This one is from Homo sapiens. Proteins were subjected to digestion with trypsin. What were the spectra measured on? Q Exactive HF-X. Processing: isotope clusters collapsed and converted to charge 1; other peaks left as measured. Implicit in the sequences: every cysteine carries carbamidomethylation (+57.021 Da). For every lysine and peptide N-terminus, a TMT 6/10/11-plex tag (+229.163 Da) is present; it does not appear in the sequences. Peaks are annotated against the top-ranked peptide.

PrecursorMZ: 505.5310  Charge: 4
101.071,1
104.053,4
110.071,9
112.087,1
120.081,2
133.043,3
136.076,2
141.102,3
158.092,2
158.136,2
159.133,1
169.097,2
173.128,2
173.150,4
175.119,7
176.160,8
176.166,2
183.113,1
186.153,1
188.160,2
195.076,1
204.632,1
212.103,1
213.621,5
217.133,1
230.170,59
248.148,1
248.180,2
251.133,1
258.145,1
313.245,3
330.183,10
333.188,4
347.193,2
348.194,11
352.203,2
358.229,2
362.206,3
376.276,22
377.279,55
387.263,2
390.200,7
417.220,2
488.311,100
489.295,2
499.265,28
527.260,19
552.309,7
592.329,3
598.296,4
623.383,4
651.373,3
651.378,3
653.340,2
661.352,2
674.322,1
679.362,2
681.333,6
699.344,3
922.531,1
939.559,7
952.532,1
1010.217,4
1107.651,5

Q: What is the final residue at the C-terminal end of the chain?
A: Arginine, R.

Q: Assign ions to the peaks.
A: 175.119 is y1 +R; 939.559 is y5; 1107.651 is y7 +PA; 390.200 is b1 +C; 527.260 is b2 +H; 598.296 is b3 +A; 699.344 is b4 +T; 158.092 is y1-17; 922.531 is y5-17; 681.333 is b4-18; 362.206 is a1; 499.265 is a2; 110.071 is immonium H; 112.087 is immonium R-17; 120.081 is immonium F; 133.043 is immonium C(cam); 136.076 is immonium Y; 230.170 is tag ion

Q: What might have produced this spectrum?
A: CHATVNPAPFYKR (confidence 0.99)

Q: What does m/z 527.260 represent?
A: Peak m/z 527.260 -> b2: the first 2 residues (CH), charge 1+.

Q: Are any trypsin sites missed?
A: Cleavage did not occur after K12; the total is 1.

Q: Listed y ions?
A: y1, y5 and y7.

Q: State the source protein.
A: Mucin-6 (MUC6, Q6W4X9), residues 605 to 617.